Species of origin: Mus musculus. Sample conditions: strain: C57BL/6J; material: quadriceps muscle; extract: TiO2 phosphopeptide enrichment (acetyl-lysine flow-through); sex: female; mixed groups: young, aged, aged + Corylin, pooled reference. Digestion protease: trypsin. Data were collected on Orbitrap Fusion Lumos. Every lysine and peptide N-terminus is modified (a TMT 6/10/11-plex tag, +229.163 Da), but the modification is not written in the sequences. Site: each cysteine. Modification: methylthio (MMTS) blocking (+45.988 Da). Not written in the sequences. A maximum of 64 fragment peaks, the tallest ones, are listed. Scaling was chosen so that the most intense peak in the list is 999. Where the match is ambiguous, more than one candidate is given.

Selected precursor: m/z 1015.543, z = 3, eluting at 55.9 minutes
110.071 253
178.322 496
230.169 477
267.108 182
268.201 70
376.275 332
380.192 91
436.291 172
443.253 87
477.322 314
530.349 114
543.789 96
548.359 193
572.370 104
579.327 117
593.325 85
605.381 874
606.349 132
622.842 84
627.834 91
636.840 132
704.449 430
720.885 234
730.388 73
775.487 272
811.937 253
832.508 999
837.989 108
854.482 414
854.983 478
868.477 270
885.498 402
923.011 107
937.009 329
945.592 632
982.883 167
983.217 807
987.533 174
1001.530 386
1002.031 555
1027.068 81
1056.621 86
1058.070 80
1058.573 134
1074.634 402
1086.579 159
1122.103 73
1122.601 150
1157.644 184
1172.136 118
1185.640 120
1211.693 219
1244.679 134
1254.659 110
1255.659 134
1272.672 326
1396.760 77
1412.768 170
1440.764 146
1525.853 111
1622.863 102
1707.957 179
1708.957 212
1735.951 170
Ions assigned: y1 376.275 | y2 477.322 | y3 548.359 | y4 605.381 | y5 704.449 | y6 775.487 | y7 832.508 | y8 945.592 | y9 1074.634 | y10 1211.693 | y10^2+ 606.349 | b3 572.370 | b6 885.498 | b6^2+ 443.253 | b8 1086.579 | b8^2+ 543.789 | b9 1185.640 | b9^2+ 593.325 | b10 1272.672 | b10^2+ 636.840 | b12 1440.764 | b12^2+ 720.885 | y3-18 530.349 | y9-18 1056.621 | y15-98^2+ 837.989 | b6-17 868.477 | b10-18 1254.659 | b10-18^2+ 627.834 | b14-98 1622.863 | b14-98^2+ 811.937 | b15-98 1735.951 | b16-98^2+ 937.009 | b17-98^2+ 1001.530 | b18-98^2+ 1058.070 | b20-98^2+ 1122.103 | a8 1058.573 | a9 1157.644 | a10 1244.679 | a12 1412.768 | precursor-98^3+ 982.883 | int HE 267.108 | int IHE 380.192 | imm H 110.071 | cleaved tag 230.169 | b17-98^2+ isotope 1002.031 | b20-98^2+ isotope 1122.601 | b10-18 isotope 1255.659
Call: SVRPTDSNVSPAIS(ph)IHEIGAVGATK
Confidence: 99%
Molecular formula: C123[13C]8H221N34[15N]2O44P
Monoisotopic mass: 3043.6109 Da
Matched intensity: 75%
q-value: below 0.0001
Protein match: Phosphorylase b kinase regulatory subunit alpha, skeletal muscle isoform (Phka1, P18826)
Precursor neutral mass: 3043.607 Da